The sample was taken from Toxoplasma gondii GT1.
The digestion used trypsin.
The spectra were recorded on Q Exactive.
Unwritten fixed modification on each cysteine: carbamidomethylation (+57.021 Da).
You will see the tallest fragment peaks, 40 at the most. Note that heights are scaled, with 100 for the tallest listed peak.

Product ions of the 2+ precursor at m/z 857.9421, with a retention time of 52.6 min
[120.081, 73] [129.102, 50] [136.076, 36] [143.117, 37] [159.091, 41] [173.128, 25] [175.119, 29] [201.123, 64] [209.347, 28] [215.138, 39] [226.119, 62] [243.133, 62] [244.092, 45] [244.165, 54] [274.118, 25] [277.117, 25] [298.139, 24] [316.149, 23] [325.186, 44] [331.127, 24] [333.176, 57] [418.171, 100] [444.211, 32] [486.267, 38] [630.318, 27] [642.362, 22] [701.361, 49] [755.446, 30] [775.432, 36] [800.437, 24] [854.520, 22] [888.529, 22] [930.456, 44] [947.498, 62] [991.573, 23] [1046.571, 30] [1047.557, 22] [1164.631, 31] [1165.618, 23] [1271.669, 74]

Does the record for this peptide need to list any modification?
Nope.

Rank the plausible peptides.
LSDQPQVFVALVHFD, 0.99

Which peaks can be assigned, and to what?
mz,ion
418.17,y3
630.32,y5
701.36,y6
800.44,y7
947.50,y8
1046.57,y9
1271.67,y11
201.12,b2
316.15,b3
444.21,b4
298.14,b3-H2O
173.13,a2
325.19,int(PQV)
331.13,int(SDQ)
642.36,int(PQVFVA)
120.08,imm(F)

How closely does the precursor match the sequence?
Referenced to the computed m/z of 857.9436, the error is -1.7 ppm.

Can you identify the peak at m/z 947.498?
Peak m/z 947.498 -> y8: the last 8 residues (FVALVHFD), charge 1+.

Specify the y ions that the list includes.
y3, y5, y6, y7, y8, y9 and y11.

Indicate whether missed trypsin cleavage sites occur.
Missed cleavages: none.